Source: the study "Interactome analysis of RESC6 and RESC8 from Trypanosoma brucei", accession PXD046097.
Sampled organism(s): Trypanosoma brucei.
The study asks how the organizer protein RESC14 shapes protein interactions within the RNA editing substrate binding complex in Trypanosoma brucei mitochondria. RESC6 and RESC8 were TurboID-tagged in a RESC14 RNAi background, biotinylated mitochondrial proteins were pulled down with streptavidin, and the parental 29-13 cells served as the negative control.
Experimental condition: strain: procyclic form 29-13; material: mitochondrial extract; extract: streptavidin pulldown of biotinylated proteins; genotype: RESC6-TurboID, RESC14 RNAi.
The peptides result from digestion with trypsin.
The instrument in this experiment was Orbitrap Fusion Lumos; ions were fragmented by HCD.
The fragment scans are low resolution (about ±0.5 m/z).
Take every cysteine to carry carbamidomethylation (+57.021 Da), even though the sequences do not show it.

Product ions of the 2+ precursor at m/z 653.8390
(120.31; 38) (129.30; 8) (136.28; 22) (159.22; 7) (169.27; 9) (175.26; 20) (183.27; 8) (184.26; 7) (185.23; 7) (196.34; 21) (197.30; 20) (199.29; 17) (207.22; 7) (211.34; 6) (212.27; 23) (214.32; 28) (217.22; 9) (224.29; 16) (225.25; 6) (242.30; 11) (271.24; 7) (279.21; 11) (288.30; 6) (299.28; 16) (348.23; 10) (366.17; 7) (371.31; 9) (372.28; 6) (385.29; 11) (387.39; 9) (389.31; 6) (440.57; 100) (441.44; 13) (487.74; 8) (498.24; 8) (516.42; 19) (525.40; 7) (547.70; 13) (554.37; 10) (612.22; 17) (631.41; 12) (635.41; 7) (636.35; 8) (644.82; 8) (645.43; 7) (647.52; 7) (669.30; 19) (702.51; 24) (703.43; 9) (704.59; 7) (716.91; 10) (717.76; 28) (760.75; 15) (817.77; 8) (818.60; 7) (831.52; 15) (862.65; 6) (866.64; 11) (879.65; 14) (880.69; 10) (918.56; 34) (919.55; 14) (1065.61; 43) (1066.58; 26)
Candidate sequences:
  QLFSEADEVLR [0.99]
Mods: none | Theoretical neutral mass: 1305.6565 Da | Mass error: +5.3 ppm | Share of listed intensity explained: 38% | Cleavages seen: 9 of 10 | Protein match: Uncharacterized protein (Tb05.30F7.370, Q57VF6) | Position in protein: 132-142
Explained peaks:
120.31 immonium F
175.26 y_1
214.32 a_2
224.29 b_2-H2O
242.30 b_2
271.24 y_2-NH3
288.30 y_2
371.31 b_3-H2O
387.39 y_3
389.31 b_3
516.42 y_4
631.41 y_5
644.82 parent-H2O++
702.51 y_6
703.43 y_6 13C
831.52 y_7
918.56 y_8
919.55 y_8 13C
1065.61 y_9
1066.58 y_9 13C